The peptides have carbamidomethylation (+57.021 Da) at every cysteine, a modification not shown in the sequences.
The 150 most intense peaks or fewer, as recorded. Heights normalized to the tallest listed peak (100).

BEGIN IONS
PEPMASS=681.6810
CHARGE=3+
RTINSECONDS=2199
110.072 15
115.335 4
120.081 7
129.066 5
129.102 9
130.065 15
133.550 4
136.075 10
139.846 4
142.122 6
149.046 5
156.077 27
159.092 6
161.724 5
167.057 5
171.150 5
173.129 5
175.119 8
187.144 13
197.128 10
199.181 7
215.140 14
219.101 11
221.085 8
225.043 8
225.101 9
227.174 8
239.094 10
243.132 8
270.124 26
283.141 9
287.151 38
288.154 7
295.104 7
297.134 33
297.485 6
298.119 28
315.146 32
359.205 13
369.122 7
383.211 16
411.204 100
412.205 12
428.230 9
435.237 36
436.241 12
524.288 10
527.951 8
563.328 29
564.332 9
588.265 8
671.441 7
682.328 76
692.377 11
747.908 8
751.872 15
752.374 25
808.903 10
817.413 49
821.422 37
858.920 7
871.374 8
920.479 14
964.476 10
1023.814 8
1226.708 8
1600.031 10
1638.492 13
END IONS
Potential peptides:
1) QWLLEQTSHVEEKPYR (99%)
Elemental formula: C92H139N25O28
Calculated mass: 2042.0221 Da
Bonds covered: 9 of 15
Residues whose order the peaks leave open: Q1-W2, E5-H9, P14-Y15
Matched peaks: {"110.072": "imm(H)", "136.075": "imm(Y)", "159.092": "imm(W)", "175.119": "y1", "199.181": "int(LL-28)", "215.140": "int(LE-28)", "225.101": "int(SH)", "227.174": "int(LL)", "243.132": "int(LE)", "287.151": "a2", "288.154": "a2 iso1", "297.134": "b2-18", "298.119": "b2-17", "315.146": "b2", "411.204": "y6^2", "428.230": "b3", "435.237": "y3", "436.241": "y3 iso1", "524.288": "b4-17", "563.328": "y4", "564.332": "y4 iso1", "692.377": "y5", "751.872": "y12^2", "752.374": "y12^2 iso1", "821.422": "y6", "920.479": "y7"}

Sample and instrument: The specimen is from Homo sapiens. Fragmentation method: HCD.